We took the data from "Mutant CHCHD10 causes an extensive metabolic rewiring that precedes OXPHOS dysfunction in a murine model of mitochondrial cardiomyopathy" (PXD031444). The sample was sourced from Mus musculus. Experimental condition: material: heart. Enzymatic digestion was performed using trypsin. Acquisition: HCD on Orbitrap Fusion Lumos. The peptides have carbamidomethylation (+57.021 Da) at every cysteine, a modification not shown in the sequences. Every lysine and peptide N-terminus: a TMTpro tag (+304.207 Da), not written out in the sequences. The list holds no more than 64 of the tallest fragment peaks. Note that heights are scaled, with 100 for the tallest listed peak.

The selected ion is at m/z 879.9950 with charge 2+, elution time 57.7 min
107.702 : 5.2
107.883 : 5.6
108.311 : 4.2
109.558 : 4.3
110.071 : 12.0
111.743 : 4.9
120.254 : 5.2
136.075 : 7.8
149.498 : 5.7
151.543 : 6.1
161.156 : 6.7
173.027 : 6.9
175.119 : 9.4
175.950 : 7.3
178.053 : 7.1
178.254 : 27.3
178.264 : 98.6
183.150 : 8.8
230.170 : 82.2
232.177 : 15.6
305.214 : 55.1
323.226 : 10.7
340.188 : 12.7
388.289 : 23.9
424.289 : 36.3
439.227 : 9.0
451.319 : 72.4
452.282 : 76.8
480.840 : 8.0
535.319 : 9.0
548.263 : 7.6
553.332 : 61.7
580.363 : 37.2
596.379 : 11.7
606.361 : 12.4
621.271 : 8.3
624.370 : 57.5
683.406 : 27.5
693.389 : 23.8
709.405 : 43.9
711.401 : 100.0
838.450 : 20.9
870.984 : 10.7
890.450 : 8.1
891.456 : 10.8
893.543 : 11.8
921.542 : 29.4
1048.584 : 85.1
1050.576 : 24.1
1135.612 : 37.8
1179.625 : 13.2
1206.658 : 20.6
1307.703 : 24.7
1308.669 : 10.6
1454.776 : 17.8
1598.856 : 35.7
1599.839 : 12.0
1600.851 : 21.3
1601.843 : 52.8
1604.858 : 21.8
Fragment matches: 451.319 (y1 +K); 580.363 (y2 +E); 709.405 (y3 +E); 838.450 (y4 +E); 1048.584 (y6 +PL); 1135.612 (y7 +S); 1206.658 (y8 +A); 1307.703 (y9 +T); 452.282 (b1 +F); 553.332 (b2 +T); 624.370 (b3 +A); 711.401 (b4 +S); 921.542 (b6 +PL); 1050.576 (b7 +E); 1179.625 (b8 +E); 1308.669 (b9 +E); 535.319 (b2-H2O); 606.361 (b3-H2O); 693.389 (b4-H2O); 424.289 (a1); 596.379 (a3); 683.406 (a4); 893.543 (a6); 870.984 (precursor-H2O++); 340.188 (int(PLE)); 305.214 (whole tag)
Peptide: FTASPLEEEK (high)
PTMs: only the fixed ones
Elemental formula: C67[13C]14H129N13[15N]4O25
Calculated mass: 1757.9697 Da
Error: +3.3 ppm
Bond coverage: 8 of 9
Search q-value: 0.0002
Observed mass: 1757.975 Da
Residues whose order the peaks leave open: P5-L6